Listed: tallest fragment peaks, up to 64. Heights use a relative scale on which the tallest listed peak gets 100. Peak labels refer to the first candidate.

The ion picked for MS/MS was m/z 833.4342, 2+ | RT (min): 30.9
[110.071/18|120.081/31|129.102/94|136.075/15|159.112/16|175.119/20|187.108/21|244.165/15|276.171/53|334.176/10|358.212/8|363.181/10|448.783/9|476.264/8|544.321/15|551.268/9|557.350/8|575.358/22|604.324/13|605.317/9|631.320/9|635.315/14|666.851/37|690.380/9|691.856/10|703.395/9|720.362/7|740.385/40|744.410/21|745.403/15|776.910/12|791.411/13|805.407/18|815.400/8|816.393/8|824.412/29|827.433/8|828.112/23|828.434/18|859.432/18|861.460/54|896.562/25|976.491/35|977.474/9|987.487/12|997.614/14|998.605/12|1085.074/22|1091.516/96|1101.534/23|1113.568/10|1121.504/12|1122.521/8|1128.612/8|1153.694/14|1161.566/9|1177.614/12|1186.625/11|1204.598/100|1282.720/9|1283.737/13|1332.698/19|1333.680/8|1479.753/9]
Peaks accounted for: 175.119 [y1 +R], 363.181 [y3 +GM], 476.264 [y4 +L], 604.324 [y5 +Q], 703.395 [y6 +V], 861.460 [y8 +GT], 976.491 [y9 +D], 1091.516 [y10 +D], 1204.598 [y11 +L], 1332.698 [y12 +K], 666.851 [y12++], 1479.753 [y13 +F], 740.385 [y13++], 187.108 [b2 +SV], 334.176 [b3 +F], 575.358 [b5 +KL], 690.380 [b6 +D], 805.407 [b7 +D], 557.350 [b5-H2O], 159.112 [a2], 276.171 [int FK], 120.081 [Imm-F]
Top hit: SVFKLDDGTVQLGMR (secure)
Modifications: none
Mass error: -1.0 ppm
Backbone bonds with an ion: 11 of 14
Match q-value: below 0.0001
Organism: Akkermansia muciniphila
Measured neutral mass: 1664.854 Da
Residues the ladder does not order: S1-V2, G8-T9, G13-M14

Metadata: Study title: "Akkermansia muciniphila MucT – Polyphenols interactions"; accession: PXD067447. Species: Akkermansia muciniphila ATCC BAA-835. The sample: strain: MucT (ATCC BAA-835); material: cells; medium: basal medium; treatment: vehicle control; time: 21 h. The protease here was trypsin. The fragmentation method was HCD, and the measurements were made on Orbitrap Exploris 480.